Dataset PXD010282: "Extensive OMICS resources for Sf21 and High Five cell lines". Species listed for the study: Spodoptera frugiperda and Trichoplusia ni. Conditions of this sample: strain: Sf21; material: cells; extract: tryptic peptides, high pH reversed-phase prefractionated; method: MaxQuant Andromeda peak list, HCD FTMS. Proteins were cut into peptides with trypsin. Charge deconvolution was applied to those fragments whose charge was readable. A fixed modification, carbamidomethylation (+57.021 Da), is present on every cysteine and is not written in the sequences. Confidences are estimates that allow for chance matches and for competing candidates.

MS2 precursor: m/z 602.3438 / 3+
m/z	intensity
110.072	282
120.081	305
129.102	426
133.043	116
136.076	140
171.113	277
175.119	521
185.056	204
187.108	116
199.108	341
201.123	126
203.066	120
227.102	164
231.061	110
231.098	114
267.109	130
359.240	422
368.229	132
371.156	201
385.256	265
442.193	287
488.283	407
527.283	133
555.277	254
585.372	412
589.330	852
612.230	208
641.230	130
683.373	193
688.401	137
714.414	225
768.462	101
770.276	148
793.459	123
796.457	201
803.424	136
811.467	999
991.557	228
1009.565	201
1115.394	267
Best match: KLPTGDAIPTPETVPLR
Confidence: 0.90
Other contenders: none close
Mods: none; Theoretical neutral mass: 1804.0094 Da; Error: +0.1 ppm; Bond coverage: 7 of 16; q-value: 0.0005
Annotated peaks: 175.119: y1; 385.256: y3; 585.372: y5; 714.414: y6; 811.467: y7; 1009.565: y9; 683.373: b7; 796.457: b8; 368.229: y3-17; 793.459: y7-18; 991.557: y9-18; 768.462: a8; 371.156: internal-PTGD; 442.193: internal-PTGDA; 555.277: internal-PTGDAI